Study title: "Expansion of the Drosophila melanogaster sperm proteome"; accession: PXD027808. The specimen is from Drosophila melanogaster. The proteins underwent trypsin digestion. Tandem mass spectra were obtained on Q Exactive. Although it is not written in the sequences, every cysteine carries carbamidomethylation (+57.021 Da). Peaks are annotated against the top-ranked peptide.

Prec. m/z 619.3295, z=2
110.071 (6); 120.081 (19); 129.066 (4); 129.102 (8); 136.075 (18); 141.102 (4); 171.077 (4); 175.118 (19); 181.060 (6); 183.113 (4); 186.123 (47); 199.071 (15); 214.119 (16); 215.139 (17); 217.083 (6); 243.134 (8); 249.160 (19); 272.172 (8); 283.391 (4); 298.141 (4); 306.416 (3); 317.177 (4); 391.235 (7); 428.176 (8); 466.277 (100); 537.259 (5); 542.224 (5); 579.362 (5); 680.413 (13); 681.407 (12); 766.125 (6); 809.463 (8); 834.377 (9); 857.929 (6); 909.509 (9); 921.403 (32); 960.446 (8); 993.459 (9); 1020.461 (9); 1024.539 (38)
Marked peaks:
- 175.118: y1+ +R
- 272.172: y2+ +P
- 466.277: y4+ +PP
- 579.362: y5+ +I
- 680.413: y6+ +T
- 909.509: y8+ +TQ
- 1024.539: y9+ +D
- 214.119: b2+ +NV
- 186.123: a2+
- 199.071: int. DT-H2O
- 215.139: int. TI
- 217.083: int. DT
Call: NVDTQTIPPPR
Probability correct: 0.99
Runners-up: -
Elemental formula: C53H88N16O18
Mass error: -1.5 ppm
Cleavages seen: 7 of 10
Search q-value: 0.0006
Source protein: Uncharacterized protein, isoform B (Dmel\CG9313, A0A0B4LG18)
Order not shown by the fragments: N1-V2, T4-Q5